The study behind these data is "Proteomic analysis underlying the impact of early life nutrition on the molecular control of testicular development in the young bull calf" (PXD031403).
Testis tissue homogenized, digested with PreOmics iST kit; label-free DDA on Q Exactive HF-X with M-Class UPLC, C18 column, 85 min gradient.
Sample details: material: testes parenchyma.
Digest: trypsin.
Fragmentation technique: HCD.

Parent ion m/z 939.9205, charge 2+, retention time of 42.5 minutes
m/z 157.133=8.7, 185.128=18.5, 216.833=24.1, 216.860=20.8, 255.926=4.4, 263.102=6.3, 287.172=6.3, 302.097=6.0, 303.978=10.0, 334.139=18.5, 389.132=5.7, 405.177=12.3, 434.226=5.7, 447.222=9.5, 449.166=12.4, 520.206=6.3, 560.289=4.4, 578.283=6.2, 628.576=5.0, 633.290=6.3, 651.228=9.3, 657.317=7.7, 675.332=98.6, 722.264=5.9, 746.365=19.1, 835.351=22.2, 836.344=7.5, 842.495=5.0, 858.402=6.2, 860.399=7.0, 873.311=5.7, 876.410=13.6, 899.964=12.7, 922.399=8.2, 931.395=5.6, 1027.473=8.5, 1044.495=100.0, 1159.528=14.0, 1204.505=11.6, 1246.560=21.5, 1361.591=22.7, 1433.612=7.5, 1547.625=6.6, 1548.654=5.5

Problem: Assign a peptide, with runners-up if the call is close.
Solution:
  IAFDADSDPSNAPGSGTEK	99%

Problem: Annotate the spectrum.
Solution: y11 = 1044.495, y7 = 675.332, y14 = 1361.591, b8 = 835.351, y13 = 1246.560, y8 = 746.365, AFD internal = 334.139, b2 = 185.128, y12 = 1159.528, FDAD internal = 449.166, AFDA internal = 405.177, b12 = 1204.505, b4 = 447.222, a2 = 157.133, y11-17 = 1027.473, y7-18 = 657.317, y9 = 860.399, y16 = 1547.625, FD internal = 263.102, b6 = 633.290, y6 = 578.283, DAD internal = 302.097, DADS internal = 389.132, y4 = 434.226, parent-17^2 = 931.395

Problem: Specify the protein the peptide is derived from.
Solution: Engulfment and cell motility protein 2 (ELMO2, A4FUD6), residues 322 to 340.

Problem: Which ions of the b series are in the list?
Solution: b2, b4, b6, b8 and b12.